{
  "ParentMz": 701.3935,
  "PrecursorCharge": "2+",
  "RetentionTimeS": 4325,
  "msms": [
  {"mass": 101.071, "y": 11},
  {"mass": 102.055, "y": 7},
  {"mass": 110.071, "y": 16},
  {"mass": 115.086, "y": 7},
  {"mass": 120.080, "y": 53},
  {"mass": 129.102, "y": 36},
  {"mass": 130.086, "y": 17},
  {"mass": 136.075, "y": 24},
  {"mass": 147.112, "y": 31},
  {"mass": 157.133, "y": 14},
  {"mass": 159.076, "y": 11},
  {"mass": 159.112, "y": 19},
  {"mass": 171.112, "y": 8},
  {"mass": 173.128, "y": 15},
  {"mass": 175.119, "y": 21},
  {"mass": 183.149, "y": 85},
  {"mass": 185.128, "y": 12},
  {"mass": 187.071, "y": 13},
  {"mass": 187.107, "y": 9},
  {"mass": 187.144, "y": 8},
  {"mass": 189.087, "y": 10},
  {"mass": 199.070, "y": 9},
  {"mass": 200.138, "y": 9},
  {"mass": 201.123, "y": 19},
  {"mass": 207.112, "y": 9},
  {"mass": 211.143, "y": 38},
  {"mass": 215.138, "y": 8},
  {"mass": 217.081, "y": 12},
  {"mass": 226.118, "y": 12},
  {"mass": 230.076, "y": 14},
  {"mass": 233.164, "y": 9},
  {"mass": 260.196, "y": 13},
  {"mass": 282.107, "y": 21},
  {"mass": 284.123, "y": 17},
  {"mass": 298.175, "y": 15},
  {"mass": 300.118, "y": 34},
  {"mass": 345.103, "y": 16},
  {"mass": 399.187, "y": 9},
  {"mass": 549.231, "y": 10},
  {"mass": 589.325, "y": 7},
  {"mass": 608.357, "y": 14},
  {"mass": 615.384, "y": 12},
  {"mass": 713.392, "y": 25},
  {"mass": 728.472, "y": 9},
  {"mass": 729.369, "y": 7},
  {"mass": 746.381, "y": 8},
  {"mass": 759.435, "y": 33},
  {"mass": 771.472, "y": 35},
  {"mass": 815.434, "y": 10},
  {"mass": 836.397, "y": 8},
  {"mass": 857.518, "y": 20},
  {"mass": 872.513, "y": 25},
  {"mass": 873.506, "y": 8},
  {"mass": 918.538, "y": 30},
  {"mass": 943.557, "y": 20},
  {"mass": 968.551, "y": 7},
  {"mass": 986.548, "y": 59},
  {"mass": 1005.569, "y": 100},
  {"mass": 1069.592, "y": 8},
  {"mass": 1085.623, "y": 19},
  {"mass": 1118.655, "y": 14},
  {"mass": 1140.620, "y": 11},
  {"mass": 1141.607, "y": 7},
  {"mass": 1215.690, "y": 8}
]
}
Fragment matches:
Q immonium: 101.07
E immonium: 102.06
F immonium: 120.08
y1-H2O: 129.10
y1-NH3: 130.09
y1: 147.11
a2: 159.08
b2: 187.07
y2: 260.20
b3: 284.12
internal PIS: 298.18
y11^2+: 608.36
y7: 771.47
y8: 918.54
y9: 1005.57
y10: 1118.66
Proposed peptides:
1) GEPISFGLNQVIK, probability 0.99
Chemical formula: C64H104N16O19 | Theoretical neutral mass: 1400.7664 Da | Mass error: +4.3 ppm | Explained intensity: 35% | Bond coverage: 7 of 12 | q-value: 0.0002 | Protein's organism: Vibrio cholerae | Measured neutral mass: 1400.772 Da | Residues whose order the peaks leave open: G1-E2, G7-V11

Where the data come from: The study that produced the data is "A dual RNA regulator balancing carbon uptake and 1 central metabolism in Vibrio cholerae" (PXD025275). The biological source of the sample is Vibrio cholerae O1 biovar El Tor str. N16961. Co-immunoprecipitation proteomics to identify proteins binding the small protein VcdP in Vibrio cholerae. Wild-type cells carrying an empty vector control or a SPA-tagged VcdP over-expression plasmid were pulled down with anti-FLAG antibody, in three replicates each. Sample conditions: material: cell lysate immunoprecipitate; genotype: wild type with SPA-tagged vcdP over-expression plasmid; treatment: anti-FLAG pull-down; medium: LB; time: mid-log phase. Digestion of the proteins employed trypsin. Spectra were acquired by HCD fragmentation; the instrument was Q Exactive Plus.